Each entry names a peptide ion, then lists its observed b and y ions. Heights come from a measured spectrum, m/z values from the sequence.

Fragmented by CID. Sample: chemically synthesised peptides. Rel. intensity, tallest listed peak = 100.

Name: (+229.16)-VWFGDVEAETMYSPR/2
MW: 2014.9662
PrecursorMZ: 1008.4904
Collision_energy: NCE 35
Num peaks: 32
329.239 23 b(1)
359.204 4 y(3)
477.721 4 y(8)++
515.318 22 b(2)
522.267 4 y(4)
542.242 1 y(9)++
591.777 1 y(10)++
649.290 2 y(11)++
653.308 5 y(5)
662.386 18 b(3)
677.801 1 y(12)++
719.408 12 b(4)
754.355 34 y(6)
834.435 100 b(5)
844.375 3 y(14)++
883.398 8 y(7)
933.503 20 b(6)
954.435 40 y(8)
1062.546 35 b(7)
1083.478 19 y(9)
1133.583 13 b(8)
1182.546 92 y(10)
1262.625 23 b(9)
1297.573 9 y(11)
1354.594 42 y(12)
1363.673 7 b(10)
1494.714 5 b(11)
1501.663 35 y(13)
1657.777 7 b(12)
1687.742 52 y(14)
1744.809 4 b(13)
1841.862 4 b(14)

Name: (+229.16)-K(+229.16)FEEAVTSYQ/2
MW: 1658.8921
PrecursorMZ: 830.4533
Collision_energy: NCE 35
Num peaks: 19
310.140 12 y(2)
397.172 2 y(3)
498.219 9 y(4)
532.313 51 b(5)++
581.847 100 b(6)++
587.428 9 b(1)
597.288 2 y(5)
632.371 82 b(7)++
668.325 25 y(6)
675.887 88 b(8)++
734.497 18 b(2)
757.419 49 b(9)++
863.539 11 b(3)
992.582 14 b(4)
1063.619 21 b(5)
1162.687 51 b(6)
1263.735 18 b(7)
1350.767 12 b(8)
1513.830 4 b(9)

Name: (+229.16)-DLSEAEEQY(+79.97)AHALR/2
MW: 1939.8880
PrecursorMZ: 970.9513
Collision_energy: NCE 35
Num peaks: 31
288.203 2 y(2)
345.197 18 b(1)
359.240 5 y(3)
458.281 10 b(2)
496.299 6 y(4)
545.313 11 b(3)
567.336 6 y(5)
674.356 22 b(4)
698.798 1 y(11)++
742.314 6 y(12)++
745.393 14 b(5)
791.835 8 b(11)++
798.856 4 y(13)++
810.366 8 y(6)
827.353 8 b(12)++
874.436 31 b(6)
883.895 9 b(13)++
938.424 100 y(7)
1003.478 13 b(7)
1067.467 4 y(8)
1131.537 8 b(8)
1196.510 3 y(9)
1267.547 19 y(10)
1374.566 4 b(9)
1396.589 4 y(11)
1445.604 8 b(10)
1483.621 11 y(12)
1582.662 5 b(11)
1596.705 13 y(13)
1653.699 4 b(12)
1766.784 6 b(13)

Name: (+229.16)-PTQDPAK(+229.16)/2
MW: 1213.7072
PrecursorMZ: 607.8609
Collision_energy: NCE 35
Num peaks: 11
330.200 1 y(4)++
376.276 13 y(1)
428.271 3 b(2)
447.313 1 y(2)
544.366 100 y(3)
556.329 7 b(3)
659.393 4 y(4)
671.356 97 b(4)
787.451 2 y(5)
839.446 3 b(6)
888.499 2 y(6)

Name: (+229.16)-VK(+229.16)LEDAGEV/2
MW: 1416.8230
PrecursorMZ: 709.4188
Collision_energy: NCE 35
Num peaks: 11
329.239 2 b(1)
464.815 12 b(4)++
522.329 100 b(5)++
557.847 16 b(6)++
586.358 18 b(7)++
650.879 59 b(8)++
686.497 4 b(2)
928.623 3 b(4)
1043.650 2 b(5)
1089.599 4 y(8)
1171.709 1 b(7)